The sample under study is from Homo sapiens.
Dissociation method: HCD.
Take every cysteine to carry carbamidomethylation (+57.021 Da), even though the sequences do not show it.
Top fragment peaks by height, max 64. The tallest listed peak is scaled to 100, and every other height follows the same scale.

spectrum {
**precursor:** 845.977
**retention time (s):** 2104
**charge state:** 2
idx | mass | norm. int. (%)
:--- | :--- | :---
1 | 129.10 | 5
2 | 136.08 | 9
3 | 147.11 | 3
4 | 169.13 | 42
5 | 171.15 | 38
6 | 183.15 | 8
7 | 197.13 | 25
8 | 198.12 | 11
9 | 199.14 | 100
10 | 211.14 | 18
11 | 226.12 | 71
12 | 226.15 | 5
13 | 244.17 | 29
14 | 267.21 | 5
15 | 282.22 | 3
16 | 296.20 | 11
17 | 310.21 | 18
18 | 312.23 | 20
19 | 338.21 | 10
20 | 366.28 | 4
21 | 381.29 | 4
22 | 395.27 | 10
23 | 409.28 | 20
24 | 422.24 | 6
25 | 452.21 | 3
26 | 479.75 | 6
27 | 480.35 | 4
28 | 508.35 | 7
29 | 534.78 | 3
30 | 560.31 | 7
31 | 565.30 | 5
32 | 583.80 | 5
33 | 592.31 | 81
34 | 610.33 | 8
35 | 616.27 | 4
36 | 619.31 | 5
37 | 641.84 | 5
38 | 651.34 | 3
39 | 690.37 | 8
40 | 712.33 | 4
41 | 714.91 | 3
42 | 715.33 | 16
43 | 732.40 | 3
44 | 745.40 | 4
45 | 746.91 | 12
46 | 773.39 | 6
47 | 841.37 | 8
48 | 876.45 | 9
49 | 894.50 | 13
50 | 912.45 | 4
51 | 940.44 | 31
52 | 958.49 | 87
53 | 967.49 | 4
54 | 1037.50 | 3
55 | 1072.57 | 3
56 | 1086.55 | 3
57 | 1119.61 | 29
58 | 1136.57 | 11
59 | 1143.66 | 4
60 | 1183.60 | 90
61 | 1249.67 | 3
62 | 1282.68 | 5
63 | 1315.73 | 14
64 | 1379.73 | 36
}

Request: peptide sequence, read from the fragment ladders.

The neutral mass calculated from the precursor m/z 845.977 and charge 2+ is 1689.939 Da.

y ladder as read from the C-terminus, with water plus a proton (19.018) as the base:
y1 147.11: +128.09 = K
y2 244.17: +97.06 = P
y 619.31: +375.14 = unidentified residues
y 732.40: +113.09 = L/I
y 958.49: +226.09 = a gap, perhaps E + P
y 1086.55: +128.06 = Q
y 1183.60: +97.05 = P
y 1282.68: +99.08 = V
y 1379.73: +97.05 = P
MH+ minus the last y ion: 311.22 = unidentified residues

b ions: N-terminus first, starting mass one proton (1.007):
b2 199.14: +198.13 = possibly V + V
b3 312.23: +113.09 = L/I
b4 409.28: +97.05 = P
b5 508.35: +99.07 = V

Together the steps give [gap 198.13]LPVPQ[gap 226.09]L[gap 375.14]PK, with each open stretch written as its mass. Any L could be I.

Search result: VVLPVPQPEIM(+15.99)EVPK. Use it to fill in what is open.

Gap 198.13 -> VV (198.137)
Gap 226.09 -> PE (226.095)
Gap 375.14 -> M(+15.99)EV (375.146)
Peptide mass: 1689.938 Da (calculated).

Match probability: 0.99
Explained peaks: {"129.10": "y1-H2O", "147.11": "y1", "169.13": "int(PV-CO)", "171.15": "a2", "183.15": "int(LP-CO)", "197.13": "int(PV)", "198.12": "int(PQ-CO)", "199.14": "b2", "211.14": "int(LP)", "226.12": "int(PQ)", "244.17": "y2", "310.21": "int(VLP)", "312.23": "b3", "381.29": "a4", "409.28": "b4", "422.24": "int(PVPQ)", "452.21": "int(PQPE)", "479.75": "y8++", "480.35": "a5", "508.35": "b5", "534.78": "y9-H2O++", "560.31": "y10-CH4SO++", "565.30": "int(PQPEI)", "583.80": "y10-NH3++", "592.31": "y10++", "616.27": "int(PEIM(+15.99)E)", "619.31": "y5", "641.84": "y11++", "690.37": "y12++", "712.33": "int(PQPEIM(+15.99))", "714.91": "y13-CH4SO++", "732.40": "y6", "746.91": "y13++", "894.50": "y8-CH4SO", "958.49": "y8", "1086.55": "y9", "1119.61": "y10-CH4SO", "1183.60": "y10", "1282.68": "y11", "1315.73": "y12-CH4SO", "1379.73": "y12"}